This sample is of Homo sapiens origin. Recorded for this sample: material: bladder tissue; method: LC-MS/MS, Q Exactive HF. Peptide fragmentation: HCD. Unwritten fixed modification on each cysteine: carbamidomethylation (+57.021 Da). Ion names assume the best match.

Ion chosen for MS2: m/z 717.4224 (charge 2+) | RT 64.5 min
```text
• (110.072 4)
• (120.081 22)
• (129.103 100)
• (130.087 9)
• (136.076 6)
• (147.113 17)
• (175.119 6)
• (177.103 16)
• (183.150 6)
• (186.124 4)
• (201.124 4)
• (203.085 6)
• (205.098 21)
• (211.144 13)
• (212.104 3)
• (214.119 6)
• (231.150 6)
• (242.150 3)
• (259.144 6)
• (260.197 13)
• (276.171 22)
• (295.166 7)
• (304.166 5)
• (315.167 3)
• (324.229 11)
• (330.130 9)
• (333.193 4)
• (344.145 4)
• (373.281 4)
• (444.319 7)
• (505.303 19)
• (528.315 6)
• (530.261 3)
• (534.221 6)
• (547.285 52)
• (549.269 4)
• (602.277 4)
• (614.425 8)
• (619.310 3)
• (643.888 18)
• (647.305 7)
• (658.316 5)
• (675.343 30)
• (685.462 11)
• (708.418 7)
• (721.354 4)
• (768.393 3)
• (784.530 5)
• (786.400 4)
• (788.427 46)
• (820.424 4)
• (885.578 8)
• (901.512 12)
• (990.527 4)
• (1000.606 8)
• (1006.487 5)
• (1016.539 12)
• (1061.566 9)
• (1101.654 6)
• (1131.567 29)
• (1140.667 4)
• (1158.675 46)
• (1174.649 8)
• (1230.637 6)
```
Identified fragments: 129.103 [y1-H2O], 1158.675 [y12], 120.081 [imm F], 276.171 [b2], 643.888 [y13++], 147.113 [y1], 260.197 [y2], 685.462 [y7], 1061.566 [b11], 130.087 [y1-NH3], 885.578 [y9], 1000.606 [y10], 614.425 [y6], 1174.649 [b12], 444.319 [y4], 708.418 [precursor-H2O++], 259.144 [b2-NH3], 1101.654 [y11], 784.530 [y8], 820.424 [b8], 1140.667 [y12-H2O], 373.281 [y3], 549.269 [b5], 990.527 [b10], 333.193 [b3], 242.150 [int AGL]
Likeliest peptide: FKGTDTVAGLALIK
Certainty: near certain, 99%
Mods: none
Chemical formula: C66H112N16O19
Theoretical neutral mass: 1432.8290 Da
Mass error: +0.9 ppm
Explained intensity: 47%
Cleavages seen: 12 of 13
From protein: Nicotinamide phosphoribosyltransferase (NAMPT, P43490)
Protein's organism: Homo sapiens
Order taken from the database: G9-L10